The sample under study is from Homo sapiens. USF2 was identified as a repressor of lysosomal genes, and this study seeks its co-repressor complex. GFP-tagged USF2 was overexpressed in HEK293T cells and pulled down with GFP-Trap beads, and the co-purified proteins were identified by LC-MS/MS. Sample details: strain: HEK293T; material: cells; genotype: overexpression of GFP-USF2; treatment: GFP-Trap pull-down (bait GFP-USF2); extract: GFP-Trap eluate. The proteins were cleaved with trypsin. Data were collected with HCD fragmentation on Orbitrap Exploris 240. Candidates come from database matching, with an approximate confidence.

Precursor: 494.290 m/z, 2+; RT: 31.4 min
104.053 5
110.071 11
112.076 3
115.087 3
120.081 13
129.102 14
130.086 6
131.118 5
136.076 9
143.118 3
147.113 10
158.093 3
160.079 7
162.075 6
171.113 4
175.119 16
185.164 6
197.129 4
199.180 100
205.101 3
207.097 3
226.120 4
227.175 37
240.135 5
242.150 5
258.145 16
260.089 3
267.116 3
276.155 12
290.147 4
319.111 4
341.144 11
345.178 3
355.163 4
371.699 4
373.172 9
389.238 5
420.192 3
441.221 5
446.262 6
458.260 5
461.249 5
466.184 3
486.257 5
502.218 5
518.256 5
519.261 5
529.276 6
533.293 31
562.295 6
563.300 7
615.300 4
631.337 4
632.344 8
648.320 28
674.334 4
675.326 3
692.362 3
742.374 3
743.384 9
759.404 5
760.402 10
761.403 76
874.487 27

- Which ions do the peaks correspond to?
  * 147.113 = y1
* 276.155 = y2
* 389.238 = y3
* 446.262 = y4
* 533.293 = y5
* 648.320 = y6
* 761.403 = y7
* 874.487 = y8
* 227.175 = b2
* 129.102 = y1-H2O
* 130.086 = y1-NH3
* 258.145 = y2-H2O
* 199.180 = a2
* 143.118 = int GL-CO
* 171.113 = int GL
* 260.089 = int DSG
* 373.172 = int LDSG

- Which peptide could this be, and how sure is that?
  ILLDSGLEK - 99%

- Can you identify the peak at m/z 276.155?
  You are looking at y2 at m/z 276.155, which corresponds to the last 2 residues (EK), charge 1+.

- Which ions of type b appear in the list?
  b2.